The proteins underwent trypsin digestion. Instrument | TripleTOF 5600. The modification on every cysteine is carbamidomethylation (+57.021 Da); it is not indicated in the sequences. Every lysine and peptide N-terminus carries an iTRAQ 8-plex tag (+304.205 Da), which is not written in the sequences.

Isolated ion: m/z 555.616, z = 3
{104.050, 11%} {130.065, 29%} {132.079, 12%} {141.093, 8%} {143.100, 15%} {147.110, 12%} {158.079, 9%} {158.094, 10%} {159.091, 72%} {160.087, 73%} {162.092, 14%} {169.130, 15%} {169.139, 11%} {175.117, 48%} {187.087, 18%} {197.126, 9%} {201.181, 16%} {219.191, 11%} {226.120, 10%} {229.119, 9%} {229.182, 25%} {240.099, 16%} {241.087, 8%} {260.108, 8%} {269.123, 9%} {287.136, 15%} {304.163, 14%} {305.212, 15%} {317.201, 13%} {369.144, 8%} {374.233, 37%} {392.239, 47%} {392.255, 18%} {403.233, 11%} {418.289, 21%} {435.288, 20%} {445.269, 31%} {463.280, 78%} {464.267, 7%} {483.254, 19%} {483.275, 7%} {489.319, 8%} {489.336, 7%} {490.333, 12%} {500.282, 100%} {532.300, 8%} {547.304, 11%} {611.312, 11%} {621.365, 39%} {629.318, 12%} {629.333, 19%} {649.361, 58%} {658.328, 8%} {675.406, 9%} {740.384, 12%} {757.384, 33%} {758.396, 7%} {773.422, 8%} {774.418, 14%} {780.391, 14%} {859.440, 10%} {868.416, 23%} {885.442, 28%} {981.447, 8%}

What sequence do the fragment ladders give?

Charge 3+ and m/z 555.616 put the neutral mass of the precursor at 1663.826 Da.

Reading from the C-terminal end, the y series starts at water plus a proton (19.018):
y1 175.117: +156.099 = R
y2 304.163: +129.046 = E
y3 403.233: +99.070 = V
y4 500.282: +97.049 = P
y5 629.333: +129.051 = E
y6 757.384: +128.051 = Q
y7 885.442: +128.058 = Q
How far from the last y ion to MH+? 779.39 = an unread stretch

b series (read from the N-terminus; start 1.007, a proton):
b1 392.239: +391.232 = S with the terminal +304.21
b2 463.280: +71.041 = A
b3 649.361: +186.081 = W
b4 780.391: +131.030 = M

The spectrum matches SAWMQQEPVER, whose calculated mass is 1663.829 Da.

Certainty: 99%
Peak assignments:
y1	175.117
y2	304.163
y3	403.233
y4	500.282
y5	629.333
y6	757.384
y7	885.442
b1	392.239
b2	463.280
b3	649.361
b4	780.391
y1-NH3	158.094
y2-NH3	287.136
y4-NH3	483.254
y5-H2O	611.312
y7-NH3	868.416
b2-H2O	445.269
a2	435.288
a3	621.365
internal VE	229.119
internal MQ	260.108
immonium W	159.091
cleaved tag	305.212